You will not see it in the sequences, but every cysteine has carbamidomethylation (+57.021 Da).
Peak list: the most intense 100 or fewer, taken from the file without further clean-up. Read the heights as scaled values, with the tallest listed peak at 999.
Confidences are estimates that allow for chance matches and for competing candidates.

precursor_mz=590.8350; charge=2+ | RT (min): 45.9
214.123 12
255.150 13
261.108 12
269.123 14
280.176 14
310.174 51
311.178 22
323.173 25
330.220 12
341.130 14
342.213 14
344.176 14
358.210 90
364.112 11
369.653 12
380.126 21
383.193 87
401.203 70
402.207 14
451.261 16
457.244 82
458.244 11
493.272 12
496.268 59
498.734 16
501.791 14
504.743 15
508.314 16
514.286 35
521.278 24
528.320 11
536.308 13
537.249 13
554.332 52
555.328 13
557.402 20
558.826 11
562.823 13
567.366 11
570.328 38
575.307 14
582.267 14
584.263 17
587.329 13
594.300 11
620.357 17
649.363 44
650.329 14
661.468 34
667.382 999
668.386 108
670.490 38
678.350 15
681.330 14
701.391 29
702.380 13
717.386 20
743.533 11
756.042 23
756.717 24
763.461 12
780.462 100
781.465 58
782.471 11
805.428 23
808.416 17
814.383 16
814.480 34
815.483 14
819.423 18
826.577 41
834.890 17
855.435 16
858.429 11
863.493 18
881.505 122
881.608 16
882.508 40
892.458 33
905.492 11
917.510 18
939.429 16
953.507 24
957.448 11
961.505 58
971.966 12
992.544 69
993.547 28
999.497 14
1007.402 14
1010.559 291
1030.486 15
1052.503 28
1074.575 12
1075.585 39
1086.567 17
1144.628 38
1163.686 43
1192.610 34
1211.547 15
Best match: GIETIPLFYK (99%)
Elemental formula: C58H89N11O15
Calculated monoisotopic mass: 1179.6540 Da
Mass error: +1.3 ppm
Share of listed intensity explained: 62%
Cleavages seen: 7 of 9
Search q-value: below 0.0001
Identified fragments: 310.174 -> y2, 311.178 -> y2 13C, 358.210 -> int. PLF, 383.193 -> b4-18, 401.203 -> b4, 402.207 -> b4 13C, 457.244 -> y3, 458.244 -> y3 13C, 496.268 -> b5-18, 514.286 -> b5, 521.278 -> int. PLFY, 570.328 -> y4, 667.382 -> y5, 668.386 -> y5 13C, 780.462 -> y6, 781.465 -> y6 13C, 782.471 -> y6 13C2, 863.493 -> y7-18, 881.505 -> y7, 882.508 -> y7 13C, 992.544 -> y8-18, 993.547 -> y8-18 13C, 1010.559 -> y8

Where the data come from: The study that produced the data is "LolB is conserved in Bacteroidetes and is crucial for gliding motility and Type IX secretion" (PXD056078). The sample comes from Flavobacterium johnsoniae. Proteins were proteolysed with trypsin. The measurements were made on timsTOF Pro.